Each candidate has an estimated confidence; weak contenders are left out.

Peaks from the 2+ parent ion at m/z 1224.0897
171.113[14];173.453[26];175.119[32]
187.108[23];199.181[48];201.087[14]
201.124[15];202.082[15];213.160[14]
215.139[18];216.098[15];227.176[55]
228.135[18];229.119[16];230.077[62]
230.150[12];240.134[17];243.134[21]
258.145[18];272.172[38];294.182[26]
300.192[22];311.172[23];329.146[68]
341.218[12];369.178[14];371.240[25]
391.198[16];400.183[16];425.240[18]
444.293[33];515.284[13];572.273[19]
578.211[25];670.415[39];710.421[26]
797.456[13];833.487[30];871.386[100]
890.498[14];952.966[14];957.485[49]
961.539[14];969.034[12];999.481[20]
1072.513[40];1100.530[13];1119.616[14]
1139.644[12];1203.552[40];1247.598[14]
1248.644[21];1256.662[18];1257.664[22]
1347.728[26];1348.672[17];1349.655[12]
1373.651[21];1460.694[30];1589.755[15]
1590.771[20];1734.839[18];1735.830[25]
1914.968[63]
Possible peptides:
1. NDVAENTIELTFTKPSDYDFK, probability 0.99
Modifications: none
Mass error: +4.4 ppm
Cleavages seen: 10 of 20
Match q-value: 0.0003
Precursor neutral mass: 2446.165 Da
Fragment annotation:
| m/z | ion |
|---|---|
| 202.082 | a2 |
| 230.077 | b2 |
| 294.182 | y2 |
| 329.146 | b3 |
| 391.198 | y3-H2O |
| 400.183 | b4 |
| 572.273 | y4 |
| 578.211 | internal PSDYD |
| 871.386 | y7 |
| 999.481 | y8 |
| 1100.530 | y9 |
| 1247.598 | y10 |
| 1590.771 | y13 |

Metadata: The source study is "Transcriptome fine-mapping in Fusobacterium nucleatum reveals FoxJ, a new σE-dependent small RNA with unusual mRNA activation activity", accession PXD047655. Species: Fusobacterium nucleatum subsp. nucleatum ATCC 23726. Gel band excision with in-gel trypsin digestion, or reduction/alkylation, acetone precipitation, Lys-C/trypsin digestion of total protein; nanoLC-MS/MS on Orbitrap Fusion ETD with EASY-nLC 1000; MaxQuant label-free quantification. The sample: strain: ATCC 23726; material: cells; genome: NZ_CP028109.1. The proteins were cleaved with trypsin. Peptides were fragmented with HCD and the spectra were recorded on Orbitrap Fusion.